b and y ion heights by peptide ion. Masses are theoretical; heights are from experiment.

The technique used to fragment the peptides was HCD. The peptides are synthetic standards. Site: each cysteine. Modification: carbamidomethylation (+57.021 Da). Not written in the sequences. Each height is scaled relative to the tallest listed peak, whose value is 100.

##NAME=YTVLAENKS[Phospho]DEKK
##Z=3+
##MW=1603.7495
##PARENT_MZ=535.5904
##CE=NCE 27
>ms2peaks
147.113(15) y1
265.118(45) b2
275.208(11) y2
364.187(4) b3
404.250(7) y3
464.710(7) y7²⁺
519.277(5) y4
564.750(28) y9²⁺
621.292(50) y10²⁺
670.826(100) y11²⁺
677.350(9) b6
686.276(3) y5
721.350(52) y12²⁺
928.414(3) y7
1128.493(3) y9
$$$$

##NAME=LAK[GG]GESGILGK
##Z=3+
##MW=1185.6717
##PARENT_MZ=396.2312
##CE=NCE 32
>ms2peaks
147.113(29) y1
159.113(3) y3²⁺
185.128(15) b2
204.134(100) y2
215.655(2) y4²⁺
317.218(95) y3
427.266(10) b3
430.302(15) y4
487.324(30) y5
501.783(4) y9²⁺
574.356(30) y6
613.330(5) b5
700.362(7) b6
703.398(5) y7
757.384(8) b7
760.420(49) y8
$$$$

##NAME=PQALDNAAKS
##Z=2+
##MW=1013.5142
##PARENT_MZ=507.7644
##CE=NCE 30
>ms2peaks
106.050(7) y1
226.119(91) b2
234.145(49) y2
297.156(42) b3
305.182(17) y3
376.219(6) y4
410.240(17) b4
459.238(7) y9²⁺
490.262(20) y5
525.267(22) b5
605.289(22) y6
639.310(19) b6
710.347(20) b7
718.373(25) y7
781.384(23) b8
789.410(100) y8
917.469(25) y9
$$$$

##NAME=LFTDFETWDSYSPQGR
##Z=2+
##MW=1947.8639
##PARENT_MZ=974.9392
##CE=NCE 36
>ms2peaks
175.119(9) y1
232.140(12) y2
261.160(36) b2
360.199(3) y3
362.207(6) b3
457.252(62) y4
477.234(11) b4
544.284(46) y5
624.303(1) b5
707.347(19) y6
753.345(2) b6
794.379(100) y7
909.406(61) y8
1095.485(49) y9
1196.533(55) y10
1325.576(25) y11
1472.644(11) y12
1587.671(4) y13
1688.719(4) y14
$$$$

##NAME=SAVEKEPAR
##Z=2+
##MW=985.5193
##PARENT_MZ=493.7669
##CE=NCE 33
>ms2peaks
159.076(32) b2
175.119(33) y1
258.145(26) b3
300.677(12) y5²⁺
343.209(49) y3
365.198(11) y6²⁺
387.187(7) b4
414.732(36) y7²⁺
450.251(17) y8²⁺
472.251(49) y4
600.346(79) y5
644.325(9) b6
729.389(100) y6
812.415(2) b8
828.457(38) y7
899.495(2) y8
$$$$